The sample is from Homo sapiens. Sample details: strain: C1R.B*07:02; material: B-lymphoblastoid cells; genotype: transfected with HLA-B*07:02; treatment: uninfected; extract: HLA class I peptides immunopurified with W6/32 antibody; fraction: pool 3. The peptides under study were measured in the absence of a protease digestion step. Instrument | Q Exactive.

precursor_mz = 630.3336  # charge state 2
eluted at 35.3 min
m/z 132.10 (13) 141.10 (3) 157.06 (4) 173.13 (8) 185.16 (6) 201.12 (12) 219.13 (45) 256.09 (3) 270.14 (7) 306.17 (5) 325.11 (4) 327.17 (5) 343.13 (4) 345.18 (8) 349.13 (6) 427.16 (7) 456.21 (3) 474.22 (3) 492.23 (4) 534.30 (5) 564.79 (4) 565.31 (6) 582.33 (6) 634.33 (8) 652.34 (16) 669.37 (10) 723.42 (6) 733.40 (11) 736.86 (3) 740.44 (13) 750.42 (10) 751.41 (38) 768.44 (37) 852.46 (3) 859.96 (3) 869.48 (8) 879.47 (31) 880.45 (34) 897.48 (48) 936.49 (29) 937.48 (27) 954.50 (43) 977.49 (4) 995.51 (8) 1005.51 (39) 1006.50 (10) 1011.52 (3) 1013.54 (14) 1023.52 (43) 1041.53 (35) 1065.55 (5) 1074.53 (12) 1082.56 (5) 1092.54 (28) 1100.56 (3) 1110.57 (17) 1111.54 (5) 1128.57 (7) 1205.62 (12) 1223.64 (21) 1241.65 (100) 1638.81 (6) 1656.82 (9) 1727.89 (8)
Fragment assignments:
- 132.10: y1
- 219.13: y2
- 306.17: y3
- 492.23: y5
- 582.33: b5
- 669.37: b6
- 768.44: b7
- 897.48: b8
- 954.50: b9
- 1041.53: b10
- 1128.57: b11
- 564.79: b11++
- 201.12: y2-H2O
- 345.18: y4-H2O
- 474.22: y5-H2O
- 565.31: b5-NH3
- 652.34: b6-NH3
- 750.42: b7-H2O
- 751.41: b7-NH3
- 879.47: b8-H2O
- 880.45: b8-NH3
- 936.49: b9-H2O
- 937.48: b9-NH3
- 1023.52: b10-H2O
- 1111.54: b11-NH3
- 740.44: a7
- 869.48: a8
- 1013.54: a10
Proposed sequence: QPRSISVEGSSL
Confidence: 0.99
Formula: C52H90N16O20
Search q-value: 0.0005
Protein match: Centriole and centriolar satellite protein OFD1 (OFD1, O75665)
Taxon: Homo sapiens
Order not shown by the fragments: Q1-I5